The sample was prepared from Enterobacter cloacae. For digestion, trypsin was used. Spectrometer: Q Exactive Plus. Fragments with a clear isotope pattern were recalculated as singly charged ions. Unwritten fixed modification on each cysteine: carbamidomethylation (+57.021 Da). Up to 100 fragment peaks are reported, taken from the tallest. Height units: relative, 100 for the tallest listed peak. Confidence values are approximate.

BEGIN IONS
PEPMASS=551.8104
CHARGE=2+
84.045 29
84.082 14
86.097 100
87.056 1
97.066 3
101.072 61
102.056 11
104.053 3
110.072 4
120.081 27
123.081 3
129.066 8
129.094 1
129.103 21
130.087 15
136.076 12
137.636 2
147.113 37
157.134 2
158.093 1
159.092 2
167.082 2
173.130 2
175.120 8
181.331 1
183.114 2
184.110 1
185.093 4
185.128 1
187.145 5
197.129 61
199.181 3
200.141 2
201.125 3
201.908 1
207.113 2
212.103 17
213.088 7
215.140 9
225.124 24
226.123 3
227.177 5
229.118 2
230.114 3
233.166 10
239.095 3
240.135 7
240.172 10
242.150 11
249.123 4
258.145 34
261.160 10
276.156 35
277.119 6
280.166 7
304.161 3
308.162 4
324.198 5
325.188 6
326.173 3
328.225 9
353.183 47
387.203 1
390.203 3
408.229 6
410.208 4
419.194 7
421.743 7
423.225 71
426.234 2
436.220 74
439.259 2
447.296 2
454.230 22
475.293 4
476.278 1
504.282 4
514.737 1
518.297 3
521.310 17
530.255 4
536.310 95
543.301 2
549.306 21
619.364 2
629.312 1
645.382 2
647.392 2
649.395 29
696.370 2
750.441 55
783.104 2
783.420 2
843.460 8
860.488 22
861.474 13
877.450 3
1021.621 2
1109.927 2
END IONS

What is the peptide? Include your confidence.
* (-17.03)-QLQTILFEK	99%

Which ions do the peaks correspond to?
84.045,a1
84.082,immonium K-NH3
86.097,immonium L/I
101.072,immonium Q
102.056,immonium E
120.081,immonium F
129.103,y1-H2O
130.087,y1-NH3
147.113,y1
187.145,internal TI-CO
197.129,a2
199.181,internal IL-CO
207.113,b2-H2O
212.103,internal QT-H2O
215.140,internal TI
225.124,b2
227.177,internal IL
230.114,internal QT
233.166,internal LF-CO
242.150,internal LQ
249.123,internal FE-CO
258.145,y2-H2O
261.160,internal LF
276.156,y2
277.119,internal FE
325.188,a3
328.225,internal TIL
353.183,b3
390.203,internal LFE
423.225,y3
426.234,a4
436.220,b4-H2O
454.230,b4
475.293,internal TILF
518.297,y4-H2O
536.310,y4
543.301,parent-NH3²⁺
549.306,b5-H2O
649.395,y5
750.441,y6
860.488,y7-H2O
861.474,y7-NH3

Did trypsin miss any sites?
The peptide contains none.

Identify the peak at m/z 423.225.
The annotation at m/z 423.225 is y3, which stands for the last 3 residues (FEK), charge 1+.